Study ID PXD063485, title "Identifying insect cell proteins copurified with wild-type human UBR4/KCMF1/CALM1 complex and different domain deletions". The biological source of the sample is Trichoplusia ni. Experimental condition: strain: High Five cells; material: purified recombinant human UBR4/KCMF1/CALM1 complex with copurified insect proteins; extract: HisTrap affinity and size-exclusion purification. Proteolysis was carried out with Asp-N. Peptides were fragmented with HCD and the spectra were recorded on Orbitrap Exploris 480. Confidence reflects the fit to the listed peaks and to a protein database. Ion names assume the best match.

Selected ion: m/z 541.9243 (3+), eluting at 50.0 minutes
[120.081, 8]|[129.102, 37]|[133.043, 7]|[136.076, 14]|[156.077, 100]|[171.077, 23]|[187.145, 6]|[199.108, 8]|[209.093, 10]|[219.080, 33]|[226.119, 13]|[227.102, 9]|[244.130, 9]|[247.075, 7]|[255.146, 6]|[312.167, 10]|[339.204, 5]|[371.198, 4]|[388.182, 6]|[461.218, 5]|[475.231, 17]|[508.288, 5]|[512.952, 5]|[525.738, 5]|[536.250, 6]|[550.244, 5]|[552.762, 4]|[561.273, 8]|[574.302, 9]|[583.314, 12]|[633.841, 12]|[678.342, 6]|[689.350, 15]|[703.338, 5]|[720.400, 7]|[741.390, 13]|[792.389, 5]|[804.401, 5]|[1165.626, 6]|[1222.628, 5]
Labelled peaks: {"y_1 +H": 156.077, "y_2 +V": 255.146, "y_3 +G": 312.167, "y_4 +Y": 475.231, "y_5 +V": 574.302, "y_6 +E": 703.338, "y_11(2+)": 689.350, "b_2 +DM": 247.075, "b_4 +FR": 550.244, "b_5 +K": 678.342, "b_6 +N": 792.389, "b_7(2+) +E": 461.218, "b_8(2+) +E": 525.738, "b_6-NH3(2+)": 388.182, "a_2": 219.080, "p-NH3(3+)": 536.250, "immonium F": 120.081, "immonium Y": 136.076}
Top candidate: DMFRKNEEVYGVH (confidence 0.99)
Calculated mass: 1622.7511 Da
Cleavages seen: 10 of 12
Protein match: Ataxin-2-like protein (LOC113495904, A0A7E5VQT9)
Species: Trichoplusia ni
Precursor neutral mass: 1622.751 Da
Specificity: one end was not made by the enzyme